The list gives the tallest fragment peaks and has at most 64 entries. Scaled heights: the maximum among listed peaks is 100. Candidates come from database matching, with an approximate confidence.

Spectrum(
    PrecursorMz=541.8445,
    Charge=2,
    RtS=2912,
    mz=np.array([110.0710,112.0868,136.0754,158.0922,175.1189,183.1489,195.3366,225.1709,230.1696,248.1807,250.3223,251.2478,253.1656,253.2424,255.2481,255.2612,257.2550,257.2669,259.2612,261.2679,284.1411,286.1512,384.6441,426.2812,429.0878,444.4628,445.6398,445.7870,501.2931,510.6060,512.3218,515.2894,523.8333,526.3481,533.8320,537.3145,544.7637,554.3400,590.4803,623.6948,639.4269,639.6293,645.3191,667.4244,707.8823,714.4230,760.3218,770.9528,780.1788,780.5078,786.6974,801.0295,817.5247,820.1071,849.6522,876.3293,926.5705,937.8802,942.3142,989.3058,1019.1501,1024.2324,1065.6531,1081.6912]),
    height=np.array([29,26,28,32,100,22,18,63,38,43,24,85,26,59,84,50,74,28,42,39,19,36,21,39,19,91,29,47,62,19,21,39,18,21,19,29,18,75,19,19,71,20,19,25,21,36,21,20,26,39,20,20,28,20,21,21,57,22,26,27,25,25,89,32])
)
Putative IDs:
#1 RLVGQIIQR | firm, 99%
Chemical formula: C47H87N17O12 | Bonds covered: 7 of 8 | Neutral mass: 1081.674 Da
Peaks accounted for: 175.1189 = y1, 554.3400 = b5, 639.4269 = a6, 926.5705 = y8, 426.2812 = b4, 780.5078 = b7, 714.4230 = y6, 286.1512 = y2-NH3, 158.0922 = y1-NH3, 537.3145 = b5-NH3, 253.1656 = b2-NH3, 112.0868 = Imm-R-NH3, 667.4244 = b6, 512.3218 = y4-NH3, 526.3481 = a5

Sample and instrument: Origin (species): Cyprinodon variegatus. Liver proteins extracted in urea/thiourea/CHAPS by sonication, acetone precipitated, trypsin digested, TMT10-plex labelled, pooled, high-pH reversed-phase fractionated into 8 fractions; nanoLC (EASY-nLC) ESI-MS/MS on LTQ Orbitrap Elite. Sample conditions: run type: fraction series; material: liver; sex: male; TMT mix: 5 ethinyl estradiol 100 ng/L pools and 5 solvent control (DMSO) pools; time: 7 days exposure. Enzymatic digestion was performed using trypsin. Mass spectrometer used: LTQ Orbitrap Elite.